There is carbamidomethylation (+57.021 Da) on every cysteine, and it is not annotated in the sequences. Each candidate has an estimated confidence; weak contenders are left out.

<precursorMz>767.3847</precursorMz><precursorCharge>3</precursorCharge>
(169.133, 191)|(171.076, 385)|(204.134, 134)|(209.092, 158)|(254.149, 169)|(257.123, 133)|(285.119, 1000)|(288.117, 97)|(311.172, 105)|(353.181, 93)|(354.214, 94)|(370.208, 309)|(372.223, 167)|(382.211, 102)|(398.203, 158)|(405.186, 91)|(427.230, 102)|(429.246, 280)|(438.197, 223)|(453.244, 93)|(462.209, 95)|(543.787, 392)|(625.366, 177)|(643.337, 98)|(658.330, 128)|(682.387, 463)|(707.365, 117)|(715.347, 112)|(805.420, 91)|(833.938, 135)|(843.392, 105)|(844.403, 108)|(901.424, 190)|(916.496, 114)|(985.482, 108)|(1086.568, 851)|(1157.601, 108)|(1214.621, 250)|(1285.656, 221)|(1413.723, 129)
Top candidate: GYP[Oxidation]GNIGP[Oxidation]VGAAGAP[Oxidation]GPHGPVGPAGK, 0.35 / other, 0.65
Neutral mass: 2299.132 Da
Marked peaks:
ion	m/z
y2 +GK	204.134
y4 +PA	372.223
y5 +G	429.246
y7 +PV	625.366
y8 +G	682.387
y10 +PH	916.496
y12 +P[Oxidation]G	1086.568
y12(2+)	543.787
y13 +A	1157.601
y14 +G	1214.621
y15 +A	1285.656
y15(2+)	643.337
y17 +GA	1413.723
y17(2+)	707.365
y4-18	354.214
internal P[Oxidation]G	171.076
internal GPV	254.149
internal GAAG	257.123
internal P[Oxidation]GN	285.119
internal GPVG	311.172
internal P[Oxidation]GNI	398.203
internal P[Oxidation]GPH	405.186
internal P[Oxidation]GPHG	462.209

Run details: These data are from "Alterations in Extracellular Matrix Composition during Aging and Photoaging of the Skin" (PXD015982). Derived from Homo sapiens. Cryo-milled skin was extracted step-wise into a cellular fraction (NaCl/CHAPS), a soluble ECM fraction (chaotrope) and an insoluble ECM fraction (CNBr digest). Each fraction was digested by FASP with trypsin and analysed by nanoLC C18 120-min gradient on an LTQ Orbitrap Velos with top-20 CID. Experimental condition: material: skin, inner arm (sun-protected); extract: insoluble ECM fraction (CNBr digest). Digested with trypsin. Tandem mass spectra were obtained on LTQ Orbitrap Velos.